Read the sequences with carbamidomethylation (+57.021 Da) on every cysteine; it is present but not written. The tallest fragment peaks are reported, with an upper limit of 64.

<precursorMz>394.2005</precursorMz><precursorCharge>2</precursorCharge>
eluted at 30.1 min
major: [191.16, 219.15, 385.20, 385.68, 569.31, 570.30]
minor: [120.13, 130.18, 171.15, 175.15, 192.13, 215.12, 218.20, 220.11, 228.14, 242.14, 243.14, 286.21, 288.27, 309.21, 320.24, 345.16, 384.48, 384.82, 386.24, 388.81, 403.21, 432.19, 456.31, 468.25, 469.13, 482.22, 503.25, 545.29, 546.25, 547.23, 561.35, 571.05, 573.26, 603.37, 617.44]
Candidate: AFTSYAK (0.70)
Peak annotations: 468.25 = y4, 569.31 = y5, 219.15 = b2, 320.24 = b3, 570.30 = b5, 191.16 = a2, 385.20 = precursor-H2O++, 120.13 = imm F

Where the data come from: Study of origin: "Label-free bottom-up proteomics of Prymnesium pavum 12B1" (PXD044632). The material is from Prymnesium parvum. Recorded for this sample: strain: 12B1; material: lyophilized cell pellet; extract: tryptic peptides (urea/SDS lysate). Digested with trypsin. Setup: Orbitrap Fusion, CID. Fragment tolerance: 0.5 m/z.